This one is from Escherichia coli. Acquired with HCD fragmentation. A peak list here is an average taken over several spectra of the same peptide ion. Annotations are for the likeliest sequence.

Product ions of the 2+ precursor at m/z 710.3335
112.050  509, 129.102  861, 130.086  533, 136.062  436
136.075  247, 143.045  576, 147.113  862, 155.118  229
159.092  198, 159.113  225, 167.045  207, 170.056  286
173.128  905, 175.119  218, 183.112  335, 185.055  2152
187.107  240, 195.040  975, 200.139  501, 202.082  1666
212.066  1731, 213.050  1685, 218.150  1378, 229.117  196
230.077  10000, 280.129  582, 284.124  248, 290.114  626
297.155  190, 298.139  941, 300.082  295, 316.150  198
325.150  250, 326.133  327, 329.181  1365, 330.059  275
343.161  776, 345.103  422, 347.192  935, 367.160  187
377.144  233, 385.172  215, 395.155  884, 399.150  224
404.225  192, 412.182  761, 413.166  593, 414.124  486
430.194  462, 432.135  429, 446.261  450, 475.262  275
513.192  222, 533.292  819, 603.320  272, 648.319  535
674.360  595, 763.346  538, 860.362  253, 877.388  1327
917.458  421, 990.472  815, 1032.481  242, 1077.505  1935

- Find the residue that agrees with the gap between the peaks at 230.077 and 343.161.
  The residue matching the gap of 113.084 is leucine or isoleucine (L/I), residue mass 113.084.

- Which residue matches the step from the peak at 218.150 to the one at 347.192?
  It works out to 129.042, which fits glutamate (E) (residue mass 129.043).

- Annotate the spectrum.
  y1 +K at 147.113; y2 +A at 218.150; y3 +E at 347.192; y4 +V at 446.261; y5 +S at 533.292; y6 +D at 648.319; y7 +D at 763.346; y8 +N at 877.388; y9 +L at 990.472; y10 +S at 1077.505; b2 +DN at 230.077; b3 +I at 343.161; b4 +S at 430.194; y1-18 at 129.102; y1-17 at 130.086; y2-18 at 200.139; y3-18 at 329.181; y6-17^2 at 316.150; y8-17 at 860.362; b2-18 at 212.066; b2-17 at 213.050; b3-18 at 325.150; b3-17 at 326.133; b4-18 at 412.182; b4-17 at 413.166; a2 at 202.082; internal-SV-28 at 159.113; internal-SV at 187.107; internal-VE at 229.117; internal-NDD at 345.103; internal-NDDS at 432.135

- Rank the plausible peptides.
  DNISLNDDSVEAK
Certainty: 99%